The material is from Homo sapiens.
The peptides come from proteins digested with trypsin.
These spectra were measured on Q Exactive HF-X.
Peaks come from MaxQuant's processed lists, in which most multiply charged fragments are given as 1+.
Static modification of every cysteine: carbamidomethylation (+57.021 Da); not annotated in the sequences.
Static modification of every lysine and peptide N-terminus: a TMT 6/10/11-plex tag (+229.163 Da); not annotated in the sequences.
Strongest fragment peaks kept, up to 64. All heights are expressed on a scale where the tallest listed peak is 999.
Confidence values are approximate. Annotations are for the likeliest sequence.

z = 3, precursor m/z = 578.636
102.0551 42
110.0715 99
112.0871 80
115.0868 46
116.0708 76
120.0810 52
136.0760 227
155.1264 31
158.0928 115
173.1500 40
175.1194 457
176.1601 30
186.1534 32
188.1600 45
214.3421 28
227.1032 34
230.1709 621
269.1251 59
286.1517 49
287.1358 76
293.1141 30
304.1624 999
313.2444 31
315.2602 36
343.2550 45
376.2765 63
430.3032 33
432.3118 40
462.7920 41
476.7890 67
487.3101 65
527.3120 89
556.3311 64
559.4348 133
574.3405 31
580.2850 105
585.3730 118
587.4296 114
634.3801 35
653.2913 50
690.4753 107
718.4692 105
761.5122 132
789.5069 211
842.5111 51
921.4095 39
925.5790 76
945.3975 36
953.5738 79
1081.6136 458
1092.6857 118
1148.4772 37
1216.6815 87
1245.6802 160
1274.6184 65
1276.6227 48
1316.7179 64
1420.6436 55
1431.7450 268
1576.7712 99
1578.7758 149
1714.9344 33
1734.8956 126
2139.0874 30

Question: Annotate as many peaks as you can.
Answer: 102.0551 is imm(E), 112.0871 is imm(R-NH3), 136.0760 is imm(Y), 158.0928 is y1-NH3, 175.1194 is y1, 230.1709 is whole tag, 286.1517 is y2-H2O, 287.1358 is y2-NH3, 293.1141 is int(YE), 304.1624 is y2, 476.7890 is b4^2, 559.4348 is a1, 587.4296 is b1, 653.2913 is y5, 690.4753 is a2, 718.4692 is b2, 761.5122 is a3, 789.5069 is b3, 945.3975 is y7, 1081.6136 is b5

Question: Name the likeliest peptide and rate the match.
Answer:
* KMAYEYADER - very strong, 99%

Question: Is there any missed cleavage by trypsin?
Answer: Cleavage did not occur after K1; the total is 1.

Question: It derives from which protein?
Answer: Small ribosomal subunit protein uS14m (MRPS14, O60783), residues 42 to 51.

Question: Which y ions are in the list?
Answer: y1, y2, y5 and y7.

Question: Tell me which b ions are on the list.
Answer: b1, b2, b3, b4 and b5.